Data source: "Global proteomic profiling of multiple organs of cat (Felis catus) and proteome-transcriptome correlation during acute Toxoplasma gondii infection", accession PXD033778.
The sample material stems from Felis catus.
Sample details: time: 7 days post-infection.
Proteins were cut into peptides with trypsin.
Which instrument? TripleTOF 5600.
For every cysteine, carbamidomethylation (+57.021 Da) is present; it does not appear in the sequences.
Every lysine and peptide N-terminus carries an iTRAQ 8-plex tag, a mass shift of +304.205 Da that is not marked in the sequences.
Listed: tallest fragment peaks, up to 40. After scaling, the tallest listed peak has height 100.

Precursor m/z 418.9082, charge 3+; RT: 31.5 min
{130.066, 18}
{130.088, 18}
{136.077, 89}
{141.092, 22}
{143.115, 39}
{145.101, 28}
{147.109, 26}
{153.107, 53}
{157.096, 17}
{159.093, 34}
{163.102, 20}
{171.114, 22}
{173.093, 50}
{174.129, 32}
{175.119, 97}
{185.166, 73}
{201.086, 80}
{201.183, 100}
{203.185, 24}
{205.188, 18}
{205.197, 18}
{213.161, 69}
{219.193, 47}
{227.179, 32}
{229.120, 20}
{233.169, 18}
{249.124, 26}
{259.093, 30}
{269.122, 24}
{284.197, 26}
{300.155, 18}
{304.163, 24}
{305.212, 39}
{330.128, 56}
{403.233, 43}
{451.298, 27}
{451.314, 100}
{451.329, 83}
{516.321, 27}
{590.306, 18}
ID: ITGYIVER
How sure: 95%
Modifications: only the fixed ones
Chemical formula: C50[13C]7H95N14[15N]O16
Calculated monoisotopic mass: 1253.7286 Da
Error: -20.6 ppm
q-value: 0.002
From protein: Titin (TTN, A0ABI8A553)
Species: Felis catus
Marked peaks: 136.08 is Y immonium, 175.12 is y1, 304.16 is y2, 305.21 is cleaved tag, 403.23 is y3, 516.32 is y4